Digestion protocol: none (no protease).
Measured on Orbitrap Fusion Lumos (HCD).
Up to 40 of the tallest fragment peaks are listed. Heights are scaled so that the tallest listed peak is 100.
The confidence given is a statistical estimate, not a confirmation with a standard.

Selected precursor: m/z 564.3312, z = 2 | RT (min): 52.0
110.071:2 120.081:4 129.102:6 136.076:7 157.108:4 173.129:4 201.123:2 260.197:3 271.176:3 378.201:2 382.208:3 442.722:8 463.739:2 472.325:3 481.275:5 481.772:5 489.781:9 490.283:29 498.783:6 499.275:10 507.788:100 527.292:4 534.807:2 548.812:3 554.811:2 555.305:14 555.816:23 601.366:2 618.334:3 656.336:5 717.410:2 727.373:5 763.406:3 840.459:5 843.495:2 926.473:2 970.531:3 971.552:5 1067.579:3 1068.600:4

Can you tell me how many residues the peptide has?
9 residues in total.

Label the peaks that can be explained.
472.33: y4
601.37: y5
843.50: y7
971.55: y8
527.29: b4
656.34: b5
727.37: b6
840.46: b7
498.78: b8²⁺
271.18: y2-NH3
489.78: b8-H2O²⁺
555.82: precursor-NH3²⁺

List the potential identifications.
RQLEEALRI (fairly confident, 90%); RALGEEALLR (doubtful, 10%)
Another sequence also explains some of the peaks.

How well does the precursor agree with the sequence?
m/z (calc) = 564.3302; error = +1.8 ppm.

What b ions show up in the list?
b4, b5, b6, b7 and b8.

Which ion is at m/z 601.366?
m/z 601.366 is labelled y5, which refers to the last 5 residues (EALRI), charge 1+.

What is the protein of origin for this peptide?
Centrosome-associated protein CEP250 (CEP250, Q9BV73), residues 2013 to 2021.